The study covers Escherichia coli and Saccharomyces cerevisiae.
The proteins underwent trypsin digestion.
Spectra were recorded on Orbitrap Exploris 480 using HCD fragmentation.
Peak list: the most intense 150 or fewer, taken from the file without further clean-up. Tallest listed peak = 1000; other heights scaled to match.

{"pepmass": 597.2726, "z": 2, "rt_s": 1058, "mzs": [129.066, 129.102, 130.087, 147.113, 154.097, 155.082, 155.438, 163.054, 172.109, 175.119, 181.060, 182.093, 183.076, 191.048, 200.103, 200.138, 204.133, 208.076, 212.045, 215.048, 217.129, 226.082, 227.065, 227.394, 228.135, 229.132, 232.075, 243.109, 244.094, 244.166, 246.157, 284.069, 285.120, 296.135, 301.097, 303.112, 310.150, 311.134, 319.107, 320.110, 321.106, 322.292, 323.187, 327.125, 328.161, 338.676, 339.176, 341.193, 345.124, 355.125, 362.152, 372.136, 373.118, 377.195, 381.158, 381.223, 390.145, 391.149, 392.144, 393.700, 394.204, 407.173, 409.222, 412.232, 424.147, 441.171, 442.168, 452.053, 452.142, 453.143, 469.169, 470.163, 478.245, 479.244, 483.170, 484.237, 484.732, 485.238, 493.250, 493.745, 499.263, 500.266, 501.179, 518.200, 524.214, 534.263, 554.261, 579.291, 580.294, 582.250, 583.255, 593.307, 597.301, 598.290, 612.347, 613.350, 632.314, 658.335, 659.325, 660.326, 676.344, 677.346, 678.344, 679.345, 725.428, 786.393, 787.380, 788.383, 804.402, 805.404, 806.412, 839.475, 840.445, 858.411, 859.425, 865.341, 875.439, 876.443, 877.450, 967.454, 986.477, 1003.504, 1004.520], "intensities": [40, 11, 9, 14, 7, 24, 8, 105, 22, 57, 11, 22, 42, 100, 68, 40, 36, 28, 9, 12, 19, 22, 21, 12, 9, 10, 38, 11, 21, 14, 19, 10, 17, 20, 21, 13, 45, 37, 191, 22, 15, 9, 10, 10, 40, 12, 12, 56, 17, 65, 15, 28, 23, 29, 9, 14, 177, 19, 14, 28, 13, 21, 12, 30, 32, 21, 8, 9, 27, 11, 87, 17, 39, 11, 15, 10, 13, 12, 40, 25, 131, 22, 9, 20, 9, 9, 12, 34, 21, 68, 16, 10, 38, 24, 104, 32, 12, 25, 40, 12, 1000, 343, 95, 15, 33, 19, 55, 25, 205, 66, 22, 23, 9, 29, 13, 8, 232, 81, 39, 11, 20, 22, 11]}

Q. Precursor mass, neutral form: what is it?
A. By the relation M = (m/z − 1.00728) × 2, M is 1192.531 Da.

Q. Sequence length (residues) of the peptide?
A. Its length is 11 residues.

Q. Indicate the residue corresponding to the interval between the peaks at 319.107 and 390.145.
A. The residue mass of alanine (A) is 71.037, which matches the gap of 71.038.

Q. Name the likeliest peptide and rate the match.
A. {"SCQAQPTTMAR": "99%"}

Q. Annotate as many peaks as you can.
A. 163.054: a2, 172.109: int. QA-CO, 175.119: y1, 191.048: b2, 200.103: int. QA, 229.132: y2-NH3, 232.075: int. CQ, 246.157: y2, 301.097: b3-H2O, 303.112: int. CQA, 319.107: b3, 320.110: b3 13C, 328.161: int. QAQ, 338.676: y6++, 372.136: b4-H2O, 373.118: b4-NH3, 377.195: y3, 390.145: b4, 391.149: b4 13C, 393.700: y7-H2O++, 394.204: y7-H2O++ 13C, 478.245: y4, 479.244: y4 13C, 493.250: y9-H2O++, 493.745: y9-NH3++, 501.179: b5-NH3, 518.200: b5, 579.291: y5, 580.294: y5 13C, 658.335: y6-H2O, 659.325: y6-NH3, 660.326: y6-NH3 13C, 676.344: y6, 677.346: y6 13C, 678.344: y6 13C2, 679.345: y6 13C3, 786.393: y7-H2O, 787.380: y7-NH3, 788.383: y7-NH3 13C, 804.402: y7, 805.404: y7 13C, 806.412: y7 13C2, 858.411: y8-NH3, 875.439: y8, 876.443: y8 13C, 877.450: y8 13C2, 986.477: y9-NH3, 1003.504: y9